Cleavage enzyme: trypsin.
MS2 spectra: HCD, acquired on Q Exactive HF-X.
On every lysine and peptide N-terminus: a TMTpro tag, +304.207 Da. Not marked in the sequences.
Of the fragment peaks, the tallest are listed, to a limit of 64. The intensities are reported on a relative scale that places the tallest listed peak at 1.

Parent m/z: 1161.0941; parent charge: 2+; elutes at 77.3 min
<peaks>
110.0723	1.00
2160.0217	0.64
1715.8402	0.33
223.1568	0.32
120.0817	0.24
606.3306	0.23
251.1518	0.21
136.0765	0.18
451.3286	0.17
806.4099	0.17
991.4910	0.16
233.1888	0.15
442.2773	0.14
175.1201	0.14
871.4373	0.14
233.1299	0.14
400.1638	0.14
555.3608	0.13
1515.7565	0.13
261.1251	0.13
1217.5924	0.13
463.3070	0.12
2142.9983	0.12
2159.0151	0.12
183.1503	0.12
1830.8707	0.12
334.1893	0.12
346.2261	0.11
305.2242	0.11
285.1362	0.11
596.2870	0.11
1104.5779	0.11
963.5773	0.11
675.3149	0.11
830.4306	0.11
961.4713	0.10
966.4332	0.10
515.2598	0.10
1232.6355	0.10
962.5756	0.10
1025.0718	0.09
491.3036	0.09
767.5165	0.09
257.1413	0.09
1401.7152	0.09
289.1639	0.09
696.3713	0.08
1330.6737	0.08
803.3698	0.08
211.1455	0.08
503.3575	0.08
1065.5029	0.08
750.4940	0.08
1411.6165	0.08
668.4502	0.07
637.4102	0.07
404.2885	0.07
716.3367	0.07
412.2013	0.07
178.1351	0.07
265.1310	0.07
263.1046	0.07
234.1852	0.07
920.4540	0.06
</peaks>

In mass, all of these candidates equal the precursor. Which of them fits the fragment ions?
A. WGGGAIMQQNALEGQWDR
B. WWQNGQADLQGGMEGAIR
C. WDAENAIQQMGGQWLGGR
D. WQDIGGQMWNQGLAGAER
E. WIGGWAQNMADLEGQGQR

Answer: C

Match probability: 0.99
Assigned peaks: 1715.8402 y16; 606.3306 b2; 806.4099 b4; 991.4910 b6; 175.1201 y1; 1515.7565 y14; 1217.5924 y11; 463.3070 a1; 1830.8707 y17; 1104.5779 b7; 830.4306 y8; 961.4713 y9; 1232.6355 b8; 491.3036 b1; 1401.7152 y13; 289.1639 y3; 1330.6737 y12; 920.4540 b5